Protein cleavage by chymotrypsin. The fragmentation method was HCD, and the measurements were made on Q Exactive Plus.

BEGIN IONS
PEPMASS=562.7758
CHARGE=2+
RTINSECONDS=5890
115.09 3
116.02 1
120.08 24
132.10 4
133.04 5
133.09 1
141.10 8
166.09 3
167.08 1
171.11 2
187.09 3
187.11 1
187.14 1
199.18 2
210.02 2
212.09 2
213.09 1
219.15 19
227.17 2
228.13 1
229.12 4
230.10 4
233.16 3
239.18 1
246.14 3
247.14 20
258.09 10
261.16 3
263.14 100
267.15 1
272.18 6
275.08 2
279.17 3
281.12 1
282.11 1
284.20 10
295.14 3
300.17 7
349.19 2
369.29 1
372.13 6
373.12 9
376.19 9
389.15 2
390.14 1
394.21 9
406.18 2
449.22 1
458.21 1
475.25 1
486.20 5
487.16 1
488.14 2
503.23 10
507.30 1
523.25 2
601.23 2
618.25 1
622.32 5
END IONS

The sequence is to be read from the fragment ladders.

At charge 2+, a precursor m/z of 562.7758 gives a neutral mass of 1123.537 Da.

The y ladder begins at 19.018 (water plus a proton) and is read from the C-terminus:
y1 132.10: +113.08 = L/I
y2 246.14: +114.04 = N
y3 406.18: +160.04 = C(+57.02)
y4 503.23: +97.05 = P
y5 618.25: +115.02 = D
From: last y ion; to: whole peptide (MH+); difference: 506.29 = a stretch of undetermined residues

From the N-terminus, the b series, with one proton (1.007) as its origin:
b2 247.14: +246.13 = a gap that may be F + V (this step gives no order)
b3 394.21: +147.07 = F
b4 507.30: +113.09 = L/I
b5 622.32: +115.02 = D

That gives [gap 246.13]FLDPC[Carbamidomethyl]NL; these steps do not settle the rest. L = Leu or Ile.

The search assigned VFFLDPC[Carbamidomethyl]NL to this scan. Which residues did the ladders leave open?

Gap 246.13 -> VF (246.137)
Whole peptide: calculated 1123.537 Da, measured 1123.537.

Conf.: very strong, 99%
Ions assigned:
F immonium	120.08
b2+	247.14
a2+	219.15
y4+	503.23
int DPC[Carbamidomethyl]	373.12
int FLD	376.19
b3+	394.21
int PC[Carbamidomethyl]N	372.13
b5+	622.32
y4-NH3+	486.20
C(cam) immonium	133.04
y1+	132.10
y2-NH3+	229.12
y2+	246.14
int FFLD	523.25
y3-NH3+	389.15
y5-NH3+	601.23
y3+	406.18
b4+	507.30
int DPC[Carbamidomethyl]N	487.16
y5+	618.25
y2-H2O+	228.13